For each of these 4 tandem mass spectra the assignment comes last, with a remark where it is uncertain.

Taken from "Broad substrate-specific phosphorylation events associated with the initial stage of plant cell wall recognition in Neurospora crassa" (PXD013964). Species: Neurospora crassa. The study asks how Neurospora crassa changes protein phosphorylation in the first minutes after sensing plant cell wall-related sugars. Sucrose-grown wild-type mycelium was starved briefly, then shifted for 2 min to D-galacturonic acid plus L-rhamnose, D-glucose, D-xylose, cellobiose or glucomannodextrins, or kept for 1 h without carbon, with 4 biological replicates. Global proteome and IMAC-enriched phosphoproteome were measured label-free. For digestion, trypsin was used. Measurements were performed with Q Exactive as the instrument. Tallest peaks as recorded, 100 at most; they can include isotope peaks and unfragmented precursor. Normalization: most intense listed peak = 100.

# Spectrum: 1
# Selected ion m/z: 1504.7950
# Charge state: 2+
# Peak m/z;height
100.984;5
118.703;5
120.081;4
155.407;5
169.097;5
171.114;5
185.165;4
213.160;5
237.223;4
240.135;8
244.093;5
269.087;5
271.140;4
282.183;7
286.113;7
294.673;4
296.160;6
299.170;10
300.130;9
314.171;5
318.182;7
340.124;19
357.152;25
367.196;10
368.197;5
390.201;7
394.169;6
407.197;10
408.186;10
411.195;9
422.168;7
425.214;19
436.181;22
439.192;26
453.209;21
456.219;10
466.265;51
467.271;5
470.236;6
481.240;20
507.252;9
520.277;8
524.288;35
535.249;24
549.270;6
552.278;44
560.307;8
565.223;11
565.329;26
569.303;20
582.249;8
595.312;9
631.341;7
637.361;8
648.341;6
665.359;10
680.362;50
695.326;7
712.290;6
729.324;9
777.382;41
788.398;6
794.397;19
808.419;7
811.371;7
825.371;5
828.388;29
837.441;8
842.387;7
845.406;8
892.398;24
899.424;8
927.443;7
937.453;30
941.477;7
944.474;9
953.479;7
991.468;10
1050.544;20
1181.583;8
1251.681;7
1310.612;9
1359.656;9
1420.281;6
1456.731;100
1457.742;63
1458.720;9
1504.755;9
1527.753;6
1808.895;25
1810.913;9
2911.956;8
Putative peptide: LVGNNALEFVAAPALAPPTAVVDQELMEK selected as M+1 (highly likely)
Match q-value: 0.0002
Protein's organism: Neurospora crassa
Fragment ions: 1456.731 = y13+; 1457.742 = y13+ isotope; 466.265 = internal PPTAV; 552.278 = b6-NH3+; 777.382 = y6+; 565.329 = internal PPTAVV; 357.152 = internal GNNA; 892.398 = y7+; 569.303 = b6+; 481.240 = b5-NH3+; 794.397 = b8-NH3+; 407.197 = y3+; 991.468 = y8+; 299.170 = internal NAL; 665.359 = b7-NH3+; 367.196 = b4-NH3+; 300.130 = internal NNA; 1359.656 = y12+; 520.277 = y4+; 240.135 = internal AAP; 390.201 = internal LEF; 318.182 = internal FVA; 941.477 = b9-NH3+; 286.113 = internal GNN; 1527.753 = y14+; 296.160 = internal PPT; 314.171 = internal ALE; 368.197 = b4-NH3+ isotope; 467.271 = internal PPTAV isotope; 213.160 = b2+; 271.140 = internal VGN; 120.081 = F immonium; 185.165 = a2+

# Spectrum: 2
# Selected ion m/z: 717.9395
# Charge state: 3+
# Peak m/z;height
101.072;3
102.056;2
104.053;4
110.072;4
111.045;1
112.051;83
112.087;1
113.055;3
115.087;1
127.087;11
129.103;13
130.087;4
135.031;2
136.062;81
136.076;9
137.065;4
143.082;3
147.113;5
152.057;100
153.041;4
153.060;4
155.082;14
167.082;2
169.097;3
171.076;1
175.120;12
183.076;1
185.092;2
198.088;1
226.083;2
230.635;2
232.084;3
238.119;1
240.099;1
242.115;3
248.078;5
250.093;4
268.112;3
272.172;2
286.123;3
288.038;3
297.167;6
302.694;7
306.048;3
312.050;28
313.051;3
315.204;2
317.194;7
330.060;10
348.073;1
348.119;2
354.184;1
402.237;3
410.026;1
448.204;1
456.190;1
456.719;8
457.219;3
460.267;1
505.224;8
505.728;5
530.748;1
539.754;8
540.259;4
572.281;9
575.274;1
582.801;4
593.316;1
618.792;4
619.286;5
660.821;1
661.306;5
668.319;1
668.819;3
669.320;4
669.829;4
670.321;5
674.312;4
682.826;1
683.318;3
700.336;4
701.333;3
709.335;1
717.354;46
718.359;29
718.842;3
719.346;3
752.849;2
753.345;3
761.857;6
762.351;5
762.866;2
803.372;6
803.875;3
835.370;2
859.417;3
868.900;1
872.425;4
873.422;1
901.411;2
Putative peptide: not identified

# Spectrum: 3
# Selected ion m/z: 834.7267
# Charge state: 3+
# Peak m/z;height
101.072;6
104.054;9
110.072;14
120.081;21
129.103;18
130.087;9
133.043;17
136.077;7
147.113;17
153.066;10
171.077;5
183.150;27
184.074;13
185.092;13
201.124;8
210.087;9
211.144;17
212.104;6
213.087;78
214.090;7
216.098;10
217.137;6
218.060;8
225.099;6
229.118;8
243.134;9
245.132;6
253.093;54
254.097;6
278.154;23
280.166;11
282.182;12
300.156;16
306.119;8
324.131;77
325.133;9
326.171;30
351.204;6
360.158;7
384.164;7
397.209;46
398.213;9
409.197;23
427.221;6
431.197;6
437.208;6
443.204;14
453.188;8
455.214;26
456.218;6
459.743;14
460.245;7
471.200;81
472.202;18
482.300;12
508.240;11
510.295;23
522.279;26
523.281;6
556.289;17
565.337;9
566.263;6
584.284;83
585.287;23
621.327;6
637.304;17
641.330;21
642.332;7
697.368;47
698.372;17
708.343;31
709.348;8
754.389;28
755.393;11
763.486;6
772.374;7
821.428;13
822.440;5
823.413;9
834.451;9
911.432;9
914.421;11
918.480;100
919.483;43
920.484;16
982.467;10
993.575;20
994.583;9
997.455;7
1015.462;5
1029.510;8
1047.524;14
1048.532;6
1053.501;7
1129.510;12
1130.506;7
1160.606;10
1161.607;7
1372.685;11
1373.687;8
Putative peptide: DHAFILGC[Carbamidomethyl]TNPDLEPLADLMMK selected as M+1 (highly likely) / DHAFILGC[Carbamidomethyl]TN[Deamidated]PDLEPLADLMMK (less likely)
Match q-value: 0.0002
Protein's organism: Neurospora crassa
Fragment ions, assuming the first: 918.480 = y8+; 584.284 = b5+; 471.200 = b4+; 213.087 = internal PD; 324.131 = b3+; 253.093 = b2+; 697.368 = b6+; 397.209 = internal PLAD; 919.483 = y8+ isotope; 708.343 = y6+; 326.171 = internal PDL; 754.389 = b7+; 183.150 = internal PL-CO; 455.214 = internal PDLE; 522.279 = y4+; 510.295 = internal PLADL; 409.197 = y3+; 585.287 = b5+ isotope; 278.154 = y2+; 641.330 = internal PLADLM; 120.081 = F immonium; 129.103 = y1-H2O+; 472.202 = b4+ isotope; 147.113 = y1+; 637.304 = y5+; 698.372 = b6+ isotope; 133.043 = C(cam) immonium; 211.144 = internal PL; 556.289 = a5+; 300.156 = internal LAD; 920.484 = y8+ 2nd isotope; 459.743 = y8++; 110.072 = H immonium; 443.204 = a4+; 1047.524 = y9+; 821.428 = y7+; 185.092 = internal PD-CO; 1129.510 = b10+; 282.182 = internal PLA; 755.393 = b7+ isotope; 1372.685 = y12+; 914.421 = b8+; 508.240 = b9++; 216.098 = internal TN; 1160.606 = y10+; 130.087 = y1-NH3+; 243.134 = internal LE; 398.213 = internal PLAD isotope; 325.133 = b3+ isotope; 104.054 = M immonium; 201.124 = internal DL-CO; 1029.510 = y9-H2O+; 218.060 = internal GC[Carbamidomethyl]; 306.119 = b3-H2O+; 709.348 = y6+ isotope; 229.118 = internal DL; 453.188 = b4-H2O+; 1373.687 = y12+ isotope; 214.090 = internal PD isotope; 997.455 = b9-H2O+; 642.332 = internal PLADLM isotope; 460.245 = y8++ isotope; 1130.506 = b10+ isotope; 360.158 = internal DLM; 1161.607 = y10+ isotope; 456.218 = internal PDLE isotope; 225.099 = a2+; 1048.532 = y9+ isotope; 523.281 = y4+ isotope; 431.197 = internal ADLM; 245.132 = internal LM; 217.137 = internal LM-CO; 254.097 = b2+ isotope; 212.104 = internal NP; 1015.462 = b9+

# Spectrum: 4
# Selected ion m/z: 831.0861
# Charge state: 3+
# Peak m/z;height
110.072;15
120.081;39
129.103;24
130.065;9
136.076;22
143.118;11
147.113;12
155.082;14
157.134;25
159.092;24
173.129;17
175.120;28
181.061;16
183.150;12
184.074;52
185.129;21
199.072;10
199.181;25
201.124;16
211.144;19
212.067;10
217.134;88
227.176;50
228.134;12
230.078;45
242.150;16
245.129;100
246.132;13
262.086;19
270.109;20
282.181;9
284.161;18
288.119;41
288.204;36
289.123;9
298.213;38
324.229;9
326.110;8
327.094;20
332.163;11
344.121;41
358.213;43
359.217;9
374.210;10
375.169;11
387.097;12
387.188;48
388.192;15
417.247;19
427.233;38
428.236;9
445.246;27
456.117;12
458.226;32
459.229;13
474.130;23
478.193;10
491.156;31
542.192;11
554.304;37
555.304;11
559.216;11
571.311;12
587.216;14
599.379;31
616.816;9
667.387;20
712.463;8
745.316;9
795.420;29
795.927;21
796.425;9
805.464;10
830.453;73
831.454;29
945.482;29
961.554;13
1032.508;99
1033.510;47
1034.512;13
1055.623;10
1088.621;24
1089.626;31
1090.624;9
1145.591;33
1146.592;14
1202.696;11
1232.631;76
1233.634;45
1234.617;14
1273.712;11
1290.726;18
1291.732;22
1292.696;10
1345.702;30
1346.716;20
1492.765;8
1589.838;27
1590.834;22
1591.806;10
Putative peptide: DNNM[Oxidation]LLAIPFLSISDYLHELR selected as M+1 (highly likely)
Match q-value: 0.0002
Protein's organism: Neurospora crassa
Fragment ions: 1032.508 = y8+; 1232.631 = y10+; 1033.510 = y8+ isotope; 1233.634 = y10+ isotope; 230.078 = b2+; 358.213 = internal IPF; 344.121 = b3+; 120.081 = F immonium; 298.213 = internal LLA; 554.304 = y4+; 288.204 = y2+; 1145.591 = y9+; 491.156 = b4+; 1345.702 = b12+; 945.482 = y7+; 795.420 = y13++; 175.120 = y1+; 445.246 = internal M[Oxidation]LLA; 1589.838 = y13+; 474.130 = b4-NH3+; 136.076 = Y immonium; 1590.834 = y13+ isotope; 795.927 = y13++ isotope; 327.094 = b3-NH3+; 1346.716 = b12+ isotope; 667.387 = y5+; 417.247 = y3+; 110.072 = H immonium; 1146.592 = y9+ isotope; 587.216 = b5-NH3+; 1034.512 = y8+ 2nd isotope; 555.304 = y4+ isotope; 375.169 = internal NM[Oxidation]L; 212.067 = b2-H2O+; 374.210 = internal M[Oxidation]LL; 359.217 = internal IPF isotope; 282.181 = internal AIP; 616.816 = y10++; 796.425 = y13++ 2nd isotope; 1492.765 = y12+; 326.110 = b3-H2O+